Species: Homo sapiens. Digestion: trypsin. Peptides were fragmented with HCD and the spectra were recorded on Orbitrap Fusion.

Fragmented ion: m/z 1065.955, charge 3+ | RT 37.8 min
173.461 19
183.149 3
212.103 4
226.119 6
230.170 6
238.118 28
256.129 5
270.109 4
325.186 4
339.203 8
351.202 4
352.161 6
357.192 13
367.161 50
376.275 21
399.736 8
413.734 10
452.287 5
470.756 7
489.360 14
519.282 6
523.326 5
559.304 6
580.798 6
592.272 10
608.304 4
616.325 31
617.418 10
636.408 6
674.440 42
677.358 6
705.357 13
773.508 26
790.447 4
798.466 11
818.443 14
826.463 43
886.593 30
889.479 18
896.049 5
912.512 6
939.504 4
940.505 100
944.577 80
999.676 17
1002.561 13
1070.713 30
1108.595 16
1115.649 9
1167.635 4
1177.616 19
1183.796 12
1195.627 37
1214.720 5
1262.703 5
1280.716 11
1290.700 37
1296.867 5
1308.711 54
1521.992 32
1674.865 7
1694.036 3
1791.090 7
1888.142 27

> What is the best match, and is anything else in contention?
[+229.1629]-ASGGGGPINPASLPPGDPQLIAIIVGQLK[+229.1629] (very high)

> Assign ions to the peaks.
int(NP) = 212.103; int(PQ) = 226.119; cleaved tag = 230.170; int(PAS-H2O) = 238.118; int(PAS) = 256.129; int(PGD) = 270.109; int(PIN) = 325.186; int(PQL) = 339.203; int(PPGD) = 367.161; y1 = 376.275; int(PQLI) = 452.287; y2 = 489.360; int(PQLIA) = 523.326; b5 = 559.304; int(PPGDPQ) = 592.272; int(PGDPQL) = 608.304; b6 = 616.325; y3 = 617.418; int(PQLIAI) = 636.408; y4 = 674.440; y5 = 773.508; a8 = 798.466; b8 = 826.463; y6 = 886.593; y15++ = 896.049; a9 = 912.512; b9 = 940.505; y16++ = 944.577; y7 = 999.676; y8 = 1070.713; b11 = 1108.595; a12 = 1167.635; b12-H2O = 1177.616; y9 = 1183.796; b12 = 1195.627; a13 = 1280.716; b13-H2O = 1290.700; b13 = 1308.711; y12 = 1521.992; b17 = 1674.865; y14 = 1694.036; y15 = 1791.090; y16 = 1888.142